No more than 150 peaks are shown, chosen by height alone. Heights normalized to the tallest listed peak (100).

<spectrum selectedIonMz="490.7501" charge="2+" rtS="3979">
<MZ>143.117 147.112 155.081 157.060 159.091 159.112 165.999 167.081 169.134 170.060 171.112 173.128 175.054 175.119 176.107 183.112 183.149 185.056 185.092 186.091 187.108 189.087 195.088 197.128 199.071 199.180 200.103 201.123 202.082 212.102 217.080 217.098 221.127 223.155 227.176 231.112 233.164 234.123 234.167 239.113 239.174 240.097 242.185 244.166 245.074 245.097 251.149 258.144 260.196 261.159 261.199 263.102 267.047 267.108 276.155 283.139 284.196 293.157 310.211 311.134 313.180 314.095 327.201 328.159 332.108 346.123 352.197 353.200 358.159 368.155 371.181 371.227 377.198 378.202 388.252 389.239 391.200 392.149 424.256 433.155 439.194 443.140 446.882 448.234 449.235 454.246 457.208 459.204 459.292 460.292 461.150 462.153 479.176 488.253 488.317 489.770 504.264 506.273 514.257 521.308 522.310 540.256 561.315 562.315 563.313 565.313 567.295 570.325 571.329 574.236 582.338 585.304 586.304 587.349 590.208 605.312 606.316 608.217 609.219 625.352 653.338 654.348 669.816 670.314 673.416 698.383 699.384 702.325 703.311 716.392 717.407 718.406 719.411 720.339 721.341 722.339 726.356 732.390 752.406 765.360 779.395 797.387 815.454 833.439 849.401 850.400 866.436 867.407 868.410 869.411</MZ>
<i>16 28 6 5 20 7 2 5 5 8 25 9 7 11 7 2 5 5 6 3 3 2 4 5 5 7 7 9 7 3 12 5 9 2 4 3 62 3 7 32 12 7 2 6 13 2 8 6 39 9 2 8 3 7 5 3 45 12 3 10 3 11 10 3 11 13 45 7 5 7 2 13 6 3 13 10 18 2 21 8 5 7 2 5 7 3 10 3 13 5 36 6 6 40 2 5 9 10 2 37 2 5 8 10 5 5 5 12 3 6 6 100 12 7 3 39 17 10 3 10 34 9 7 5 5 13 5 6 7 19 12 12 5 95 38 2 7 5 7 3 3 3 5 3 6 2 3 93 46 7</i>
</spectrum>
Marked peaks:
147.112	y1
260.196	y2
389.239	y3
504.264	y4
605.312	y5
720.339	y6
867.407	y7
261.159	b2
242.185	y2-H2O
371.227	y3-H2O
702.325	y6-H2O
703.311	y6-NH3
849.401	y7-H2O
233.164	a2
314.095	DTD-H2O internal
332.108	DTD internal
346.123	TDE internal
358.159	DEL internal
459.204	TDEL internal
461.150	DTDE internal
479.176	FDTD internal
234.167	a2 isotope
261.199	y2 isotope
462.153	DTDE internal isotope
606.316	y5 isotope
721.341	y6 isotope
722.339	y6 2nd isotope
850.400	y7-H2O isotope
868.410	y7 isotope
869.411	y7 2nd isotope
Best hit: IFDTDELK - 0.99
PTMs: none
Elemental formula: C44H69N9O16
Precursor mass error: -0.6 ppm
Intensity explained: 36%
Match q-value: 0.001
Residues the ladder does not order: none

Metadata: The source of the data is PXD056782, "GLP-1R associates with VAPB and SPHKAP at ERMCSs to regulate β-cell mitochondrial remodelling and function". organism=Rattus norvegicus. Experimental condition: material: beta cell line (insulinoma cells); extract: anti-FLAG co-immunoprecipitate, on-bead tryptic digest. Digested with trypsin. Fragmentation by HCD; spectra measured on Q Exactive.